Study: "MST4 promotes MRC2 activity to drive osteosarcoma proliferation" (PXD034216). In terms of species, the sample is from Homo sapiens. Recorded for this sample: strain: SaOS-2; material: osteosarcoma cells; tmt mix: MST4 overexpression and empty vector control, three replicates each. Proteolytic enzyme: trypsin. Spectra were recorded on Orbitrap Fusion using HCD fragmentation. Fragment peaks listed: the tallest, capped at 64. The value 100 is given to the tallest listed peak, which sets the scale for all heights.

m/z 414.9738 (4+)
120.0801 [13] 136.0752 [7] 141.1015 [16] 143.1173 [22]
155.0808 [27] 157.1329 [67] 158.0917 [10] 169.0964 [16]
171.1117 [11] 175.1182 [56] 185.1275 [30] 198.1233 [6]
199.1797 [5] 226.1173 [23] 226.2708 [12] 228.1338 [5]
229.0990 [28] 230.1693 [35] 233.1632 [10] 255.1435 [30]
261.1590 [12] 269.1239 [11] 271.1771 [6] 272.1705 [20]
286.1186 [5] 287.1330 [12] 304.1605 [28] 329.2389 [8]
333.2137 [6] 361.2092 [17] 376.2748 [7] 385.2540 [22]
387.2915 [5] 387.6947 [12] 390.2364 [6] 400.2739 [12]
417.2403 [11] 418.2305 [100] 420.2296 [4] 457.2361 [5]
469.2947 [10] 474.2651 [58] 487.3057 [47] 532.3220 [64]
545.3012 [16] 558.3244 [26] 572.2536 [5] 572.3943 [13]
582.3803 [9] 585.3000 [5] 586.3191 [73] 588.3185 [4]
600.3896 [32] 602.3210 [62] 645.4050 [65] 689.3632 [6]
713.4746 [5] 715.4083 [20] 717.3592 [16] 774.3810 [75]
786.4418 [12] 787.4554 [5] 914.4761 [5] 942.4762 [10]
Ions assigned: 141.10 [int. PA-CO], 143.12 [int. LG-CO], 155.08 [int. GP], 157.13 [int. AL-CO], 158.09 [y1-NH3], 169.10 [int. PA], 171.11 [int. LG], 175.12 [y1], 185.13 [int. AL], 226.12 [int. GPA], 230.17 [intact tag], 286.12 [int. MGP], 287.13 [y2-NH3], 304.16 [y2], 333.21 [a1], 361.21 [b1], 390.24 [a2], 417.24 [y3], 418.23 [b2], 457.24 [y4-NH3], 474.27 [y4], 545.30 [y5], 558.32 [a4], 585.30 [y6-NH3], 586.32 [b4], 602.32 [y6], 689.36 [a5], 715.41 [y7], 717.36 [b5], 774.38 [b6], 786.44 [y8], 914.48 [a8], 942.48 [b8]
Candidate: (tmt)-MGPAMGPALGAGIER (near certain, 99%)
Calculated mass: 1655.8690 Da
Explained intensity: 64%
Bonds covered: 13 of 14
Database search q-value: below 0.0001
Protein: Heterogeneous nuclear ribonucleoprotein M (HNRNPM, P52272)
Residues: 592-606
Species: Homo sapiens
Order not shown by the fragments: P3-A4